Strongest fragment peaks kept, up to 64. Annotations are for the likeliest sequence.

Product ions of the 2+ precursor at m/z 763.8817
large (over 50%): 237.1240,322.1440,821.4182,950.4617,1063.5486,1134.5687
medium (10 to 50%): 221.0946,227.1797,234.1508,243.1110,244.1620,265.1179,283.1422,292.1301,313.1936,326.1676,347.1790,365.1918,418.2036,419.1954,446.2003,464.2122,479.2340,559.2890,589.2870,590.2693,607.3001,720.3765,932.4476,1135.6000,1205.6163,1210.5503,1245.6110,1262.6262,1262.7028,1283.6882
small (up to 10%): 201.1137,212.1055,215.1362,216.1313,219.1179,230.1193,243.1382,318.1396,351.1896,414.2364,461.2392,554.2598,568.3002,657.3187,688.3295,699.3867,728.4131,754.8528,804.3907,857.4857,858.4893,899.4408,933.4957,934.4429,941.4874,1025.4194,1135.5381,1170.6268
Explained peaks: 365.19 = y3, 479.23 = y4, 720.38 = y6, 821.42 = y7, 950.46 = y8, 1063.55 = y9, 1134.57 = y10, 1205.62 = y11, 1262.63 = y12, 265.12 = b2, 322.14 = b3, 464.21 = b5, 216.13 = y2-H2O, 347.18 = y3-H2O, 589.29 = y5-H2O, 590.27 = y5-NH3, 804.39 = y7-NH3, 932.45 = y8-H2O, 1245.61 = y12-NH3, 446.20 = b5-H2O, 559.29 = b6-H2O, 688.33 = b7-H2O, 237.12 = a2, 243.11 = internal QN, 292.13 = internal YGA
Proposed peptide: TYGAALETIQNMSK (confidence 99%)
Molecular formula: C65H107N17O23S; Calculated monoisotopic mass: 1525.7446 Da; Precursor error: +2.8 ppm; Matched intensity: 66%; Bonds covered: 9 of 13; Neutral mass: 1525.749 Da

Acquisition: Sample: Oncorhynchus mykiss. Conditions of this sample: material: posterior intestinal mucosa; treatment: Yersinia ruckeri biotype 2 (A7959-11) bath exposure; time: 3 days post exposure; extract: FASP tryptic digest. The digest was prepared with trypsin. Instrument of acquisition: TripleTOF 5600.